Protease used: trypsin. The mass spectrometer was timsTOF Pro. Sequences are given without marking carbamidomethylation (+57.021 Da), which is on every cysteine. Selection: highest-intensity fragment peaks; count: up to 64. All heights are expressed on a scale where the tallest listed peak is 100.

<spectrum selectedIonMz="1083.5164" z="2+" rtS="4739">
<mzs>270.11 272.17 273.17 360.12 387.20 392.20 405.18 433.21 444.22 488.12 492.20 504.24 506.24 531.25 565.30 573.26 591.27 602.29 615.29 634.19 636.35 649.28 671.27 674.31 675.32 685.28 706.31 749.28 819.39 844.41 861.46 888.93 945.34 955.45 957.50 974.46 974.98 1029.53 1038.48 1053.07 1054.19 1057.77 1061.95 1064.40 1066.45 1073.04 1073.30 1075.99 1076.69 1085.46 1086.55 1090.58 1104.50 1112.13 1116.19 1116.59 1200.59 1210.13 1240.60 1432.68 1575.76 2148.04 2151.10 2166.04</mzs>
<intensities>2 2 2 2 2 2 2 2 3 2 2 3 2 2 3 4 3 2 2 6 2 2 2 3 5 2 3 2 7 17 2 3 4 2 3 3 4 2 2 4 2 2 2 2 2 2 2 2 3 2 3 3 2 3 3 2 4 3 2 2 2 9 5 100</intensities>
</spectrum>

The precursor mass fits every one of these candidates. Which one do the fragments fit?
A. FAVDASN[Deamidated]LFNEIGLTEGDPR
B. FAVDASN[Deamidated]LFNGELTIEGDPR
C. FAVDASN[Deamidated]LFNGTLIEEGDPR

Chosen: A (FAVDASN[Deamidated]LFNEIGLTEGDPR).

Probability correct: 0.99
Matched peaks:
2166.04,prec
844.41,y8
819.39,b8
1200.59,y11
573.26,y5
591.27,b6
974.46,y18^2
957.50,y9
1086.55,y10
674.31,y6
444.22,y4
504.24,b5
706.31,b7
433.21,b4
272.17,y2
1575.76,y14
270.11,GDP internal
387.20,y3